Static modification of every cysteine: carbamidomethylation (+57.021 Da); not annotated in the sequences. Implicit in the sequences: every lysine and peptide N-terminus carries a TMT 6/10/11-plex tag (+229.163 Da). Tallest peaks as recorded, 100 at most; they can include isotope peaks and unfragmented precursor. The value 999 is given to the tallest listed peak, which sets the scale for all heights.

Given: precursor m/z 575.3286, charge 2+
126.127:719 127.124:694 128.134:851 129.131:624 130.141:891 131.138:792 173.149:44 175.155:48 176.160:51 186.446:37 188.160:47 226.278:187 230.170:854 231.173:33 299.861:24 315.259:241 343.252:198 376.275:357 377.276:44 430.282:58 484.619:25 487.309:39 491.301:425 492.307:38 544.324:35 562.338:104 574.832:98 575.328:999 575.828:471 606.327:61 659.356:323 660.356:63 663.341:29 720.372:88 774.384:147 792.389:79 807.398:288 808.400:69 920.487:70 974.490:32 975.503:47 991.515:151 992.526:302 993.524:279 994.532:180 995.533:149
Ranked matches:
- ISGGN(deam)DK: 99%
Modified residues: deamidation on N5; Chemical formula: C43[13C]8H86N10[15N]2O17; Precursor mass error: -1.4 ppm; Share of listed intensity explained: 83%; Cleavages seen: 6 of 6; Protein match: Small ribosomal subunit protein eS6 (RPS6, P62753); Position in protein: 52-58; Protein's organism: Homo sapiens; Residues the ladder does not order: none
Peak identities: 126.127 tag reporter | 127.124 tag reporter | 128.134 tag reporter | 129.131 tag reporter | 130.141 tag reporter | 131.138 tag reporter | 230.170 cleaved tag | 231.173 cleaved tag M+1 | 315.259 a1 | 343.252 b1 | 376.275 y1 | 377.276 y1 M+1 | 430.282 b2 | 487.309 b3 | 491.301 y2 | 492.307 y2 M+1 | 544.324 b4 | 575.328 precursor^2+ | 575.828 precursor^2+ M+1 | 606.327 y3 | 659.356 b5 | 660.356 b5 M+1 | 663.341 y4 | 720.372 y5 | 774.384 b6 | 807.398 y6 | 808.400 y6 M+1

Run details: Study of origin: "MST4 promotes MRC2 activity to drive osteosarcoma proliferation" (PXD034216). Source species: Homo sapiens. Experimental condition: strain: SaOS-2; material: osteosarcoma cells; tmt mix: MST4 overexpression and empty vector control, three replicates each. Protein cleavage by trypsin. Fragmentation: HCD; instrument: Orbitrap Fusion.